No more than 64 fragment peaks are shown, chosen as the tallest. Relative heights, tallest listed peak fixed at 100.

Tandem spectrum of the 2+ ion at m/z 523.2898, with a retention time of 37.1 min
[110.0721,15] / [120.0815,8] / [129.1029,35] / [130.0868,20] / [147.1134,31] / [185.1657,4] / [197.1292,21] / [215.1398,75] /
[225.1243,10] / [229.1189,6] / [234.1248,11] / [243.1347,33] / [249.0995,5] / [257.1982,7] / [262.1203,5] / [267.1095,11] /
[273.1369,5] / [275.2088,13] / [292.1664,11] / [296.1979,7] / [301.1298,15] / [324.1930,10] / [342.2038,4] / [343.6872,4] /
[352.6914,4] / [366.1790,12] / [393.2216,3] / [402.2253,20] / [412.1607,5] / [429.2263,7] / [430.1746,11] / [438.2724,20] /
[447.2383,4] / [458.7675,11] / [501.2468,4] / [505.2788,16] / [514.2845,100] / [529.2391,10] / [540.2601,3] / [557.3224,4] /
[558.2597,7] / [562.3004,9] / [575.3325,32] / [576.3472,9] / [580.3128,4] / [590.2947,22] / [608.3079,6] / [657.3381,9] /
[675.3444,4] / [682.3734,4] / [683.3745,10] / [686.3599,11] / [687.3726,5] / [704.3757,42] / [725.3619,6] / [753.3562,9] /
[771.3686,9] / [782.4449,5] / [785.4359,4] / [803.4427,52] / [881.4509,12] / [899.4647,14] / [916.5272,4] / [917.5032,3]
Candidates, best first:
- ELVEHYKK, confident, 99%
Modifications: none | Molecular formula: C48H76N12O14 | Precursor error: +4.4 ppm | Explained intensity: 83% | Backbone bonds with an ion: 7 of 7 | Order not shown by the fragments: none
Identified fragments:
[110.0721,15] Imm-H / [120.0815,8] ? / [129.1029,35] y1-H2O / [130.0868,20] y1-NH3 / [147.1134,31] y1 / [185.1657,4] ? / [197.1292,21] ? / [215.1398,75] a2 /
[225.1243,10] b2-H2O / [229.1189,6] int. VE / [234.1248,11] ? / [243.1347,33] b2 / [249.0995,5] int. EH-H2O / [257.1982,7] y2-H2O / [262.1203,5] ? / [267.1095,11] int. EH /
[273.1369,5] int. HY-CO / [275.2088,13] y2 / [292.1664,11] int. YK / [296.1979,7] ? / [301.1298,15] int. HY / [324.1930,10] b3-H2O / [342.2038,4] b3 / [343.6872,4] y5-H2O^2 /
[352.6914,4] y5^2 / [366.1790,12] int. VEH / [393.2216,3] y6-H2O^2 / [402.2253,20] y6^2 / [412.1607,5] int. EHY-H2O / [429.2263,7] int. HYK / [430.1746,11] int. EHY / [438.2724,20] y3 /
[447.2383,4] ? / [458.7675,11] y7^2 / [501.2468,4] ? / [505.2788,16] ? / [514.2845,100] p-H2O^2 / [529.2391,10] int. VEHY / [540.2601,3] ? / [557.3224,4] y4-H2O /
[558.2597,7] ? / [562.3004,9] ? / [575.3325,32] y4 / [576.3472,9] ? / [580.3128,4] a5 / [590.2947,22] b5-H2O / [608.3079,6] b5 / [657.3381,9] ? /
[675.3444,4] ? / [682.3734,4] ? / [683.3745,10] ? / [686.3599,11] y5-H2O / [687.3726,5] ? / [704.3757,42] y5 / [725.3619,6] ? / [753.3562,9] b6-H2O /
[771.3686,9] b6 / [782.4449,5] ? / [785.4359,4] y6-H2O / [803.4427,52] y6 / [881.4509,12] b7-H2O / [899.4647,14] b7 / [916.5272,4] y7 / [917.5032,3] ?

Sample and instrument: Species: Homo sapiens. The fragmentation method was HCD.